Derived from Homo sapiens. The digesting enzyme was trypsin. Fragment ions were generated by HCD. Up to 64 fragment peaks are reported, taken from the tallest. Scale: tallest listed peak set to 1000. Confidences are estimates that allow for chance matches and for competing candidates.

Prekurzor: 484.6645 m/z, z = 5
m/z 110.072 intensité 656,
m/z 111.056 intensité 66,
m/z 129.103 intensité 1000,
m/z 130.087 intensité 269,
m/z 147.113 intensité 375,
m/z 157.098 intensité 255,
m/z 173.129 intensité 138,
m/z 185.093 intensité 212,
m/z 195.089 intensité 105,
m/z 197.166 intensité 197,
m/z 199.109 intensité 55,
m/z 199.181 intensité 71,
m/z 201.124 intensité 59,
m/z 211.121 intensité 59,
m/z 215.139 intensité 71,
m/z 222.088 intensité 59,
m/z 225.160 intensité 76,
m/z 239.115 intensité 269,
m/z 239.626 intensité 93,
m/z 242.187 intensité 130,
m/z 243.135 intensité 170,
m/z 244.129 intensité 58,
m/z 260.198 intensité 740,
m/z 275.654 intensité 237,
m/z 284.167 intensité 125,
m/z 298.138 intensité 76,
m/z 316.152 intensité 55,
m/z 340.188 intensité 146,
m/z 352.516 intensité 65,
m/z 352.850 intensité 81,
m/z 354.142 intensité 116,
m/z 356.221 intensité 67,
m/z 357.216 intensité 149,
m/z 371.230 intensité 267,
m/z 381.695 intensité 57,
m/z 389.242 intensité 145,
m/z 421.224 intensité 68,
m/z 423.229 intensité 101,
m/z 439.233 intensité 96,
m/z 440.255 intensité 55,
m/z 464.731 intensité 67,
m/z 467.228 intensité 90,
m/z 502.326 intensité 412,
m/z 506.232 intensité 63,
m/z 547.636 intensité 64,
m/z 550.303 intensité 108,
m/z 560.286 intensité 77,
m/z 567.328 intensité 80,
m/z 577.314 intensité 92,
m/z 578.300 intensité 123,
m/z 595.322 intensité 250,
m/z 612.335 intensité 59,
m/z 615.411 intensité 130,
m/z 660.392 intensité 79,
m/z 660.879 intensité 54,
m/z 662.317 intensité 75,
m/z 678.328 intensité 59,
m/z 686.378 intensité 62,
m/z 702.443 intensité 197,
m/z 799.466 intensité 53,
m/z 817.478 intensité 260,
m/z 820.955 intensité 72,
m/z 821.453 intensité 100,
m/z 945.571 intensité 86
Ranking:
  KIDTHPSPSHSSTVKDSLIELK	secure, 99%
Molecular formula: C105H175N29O36; Monoisotopic mass: 2418.2755 Da; Mass error: +4.4 ppm; Intensity explained: 78%; Backbone bonds with an ion: 12 of 21; Species: Homo sapiens; Precursor neutral mass: 2418.286 Da
Explained peaks: 147.113 = y1 +K, 260.198 = y2 +L, 389.242 = y3 +E, 502.326 = y4 +I, 615.411 = y5 +L, 702.443 = y6 +S, 817.478 = y7 +D, 945.571 = y8 +K, 820.955 = y15^2, 547.636 = y15^3, 242.187 = b2 +KI, 357.216 = b3 +D, 595.322 = b5 +TH, 129.103 = y1-H2O, 130.087 = y1-NH3, 371.230 = y3-H2O, 799.466 = y7-H2O, 225.160 = b2-NH3, 340.188 = b3-NH3, 440.255 = b4-H2O, 577.314 = b5-H2O, 578.300 = b5-NH3, 381.695 = b7-NH3^2, 567.328 = a5, 157.098 = internal PS-CO, 173.129 = internal TV-CO, 185.093 = internal PS, 201.124 = internal TV, 211.121 = internal TH-CO, 215.139 = internal IE-CO, 239.115 = internal TH, 243.135 = internal IE, 244.129 = internal KD, 316.152 = internal DSL, 354.142 = internal DTH, 356.221 = internal LIE, 467.228 = internal IDTH, 110.072 = H immonium, 821.453 = y15^2+i